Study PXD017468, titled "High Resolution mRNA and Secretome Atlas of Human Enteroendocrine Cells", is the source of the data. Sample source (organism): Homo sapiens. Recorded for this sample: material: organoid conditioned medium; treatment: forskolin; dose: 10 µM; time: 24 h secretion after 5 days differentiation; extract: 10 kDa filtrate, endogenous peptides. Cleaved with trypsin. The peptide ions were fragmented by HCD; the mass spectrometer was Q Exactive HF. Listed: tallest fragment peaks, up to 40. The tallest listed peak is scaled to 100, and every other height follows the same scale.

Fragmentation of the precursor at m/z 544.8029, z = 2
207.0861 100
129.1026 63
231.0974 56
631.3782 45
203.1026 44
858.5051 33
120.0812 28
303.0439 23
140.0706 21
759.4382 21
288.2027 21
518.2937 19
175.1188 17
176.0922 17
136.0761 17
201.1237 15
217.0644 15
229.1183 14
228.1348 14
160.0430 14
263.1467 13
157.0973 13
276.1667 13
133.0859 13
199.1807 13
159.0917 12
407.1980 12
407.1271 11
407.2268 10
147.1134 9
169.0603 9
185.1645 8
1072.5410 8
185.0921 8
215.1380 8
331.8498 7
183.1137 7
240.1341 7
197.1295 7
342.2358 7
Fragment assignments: 175.1188 = y_1 | 203.1026 = a_2 | 231.0974 = b_2 | 288.2027 = y_2 | 518.2937 = y_4 | 631.3782 = y_5 | 759.4382 = y_6 | 858.5051 = y_7
Sequence: TEVQLTELR (prob. 99%)
Elemental formula: C46H81N13O17 | Precursor mass error: +3.6 ppm | Explained intensity: 32% | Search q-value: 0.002 | Protein: Keratin, type I cytoskeletal 20 (KRT20, P35900) | Observed mass: 1087.591 Da | Peptide ends: one end was not made by the enzyme | Residues the ladder does not order: T1-E2, T6-E7